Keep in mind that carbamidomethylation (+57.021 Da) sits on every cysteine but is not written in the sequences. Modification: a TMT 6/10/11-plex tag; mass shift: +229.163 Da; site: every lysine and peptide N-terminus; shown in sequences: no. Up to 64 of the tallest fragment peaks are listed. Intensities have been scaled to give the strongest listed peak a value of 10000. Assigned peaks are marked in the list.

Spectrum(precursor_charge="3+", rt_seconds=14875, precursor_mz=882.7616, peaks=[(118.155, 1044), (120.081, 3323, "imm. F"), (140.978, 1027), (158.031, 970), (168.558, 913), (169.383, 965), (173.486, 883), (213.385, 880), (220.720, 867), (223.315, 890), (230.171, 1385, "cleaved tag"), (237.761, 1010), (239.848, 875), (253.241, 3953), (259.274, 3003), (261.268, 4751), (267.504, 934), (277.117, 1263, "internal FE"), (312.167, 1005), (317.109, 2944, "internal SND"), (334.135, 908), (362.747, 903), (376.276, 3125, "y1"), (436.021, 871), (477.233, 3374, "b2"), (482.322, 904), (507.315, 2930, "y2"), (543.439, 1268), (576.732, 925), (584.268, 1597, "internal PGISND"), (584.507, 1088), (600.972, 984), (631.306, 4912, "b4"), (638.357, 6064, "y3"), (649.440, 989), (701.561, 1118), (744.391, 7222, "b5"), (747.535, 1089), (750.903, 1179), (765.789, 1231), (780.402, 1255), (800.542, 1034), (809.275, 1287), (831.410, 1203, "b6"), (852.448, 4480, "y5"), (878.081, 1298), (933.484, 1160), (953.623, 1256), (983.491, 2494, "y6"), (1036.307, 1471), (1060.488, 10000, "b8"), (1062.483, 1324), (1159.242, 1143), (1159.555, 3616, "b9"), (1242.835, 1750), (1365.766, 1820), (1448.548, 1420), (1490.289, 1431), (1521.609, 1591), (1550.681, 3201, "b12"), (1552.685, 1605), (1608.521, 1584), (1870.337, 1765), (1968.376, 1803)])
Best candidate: SCPGISNDVFEDLMDVMMK
Chance of being right: 99%
Calculated monoisotopic mass: 2645.2615 Da; Explained intensity: 50%; Protein match: Putative C1q domain containing protein MgC1q11 (MgC1q11, F0V448); Taxon: Mytilus galloprovincialis

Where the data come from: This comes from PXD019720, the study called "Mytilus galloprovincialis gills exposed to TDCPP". Sample species: Mytilus galloprovincialis. Experimental condition: run type: fraction series; material: gills; mixed conditions: control, solvent control (acetone) and TDCPP 10 µg/L at 7 and 28 days; extract: high pH reversed-phase peptide fraction; fraction: fraction 5. The proteins were cleaved with trypsin. For these measurements the instrument was LTQ Orbitrap Elite.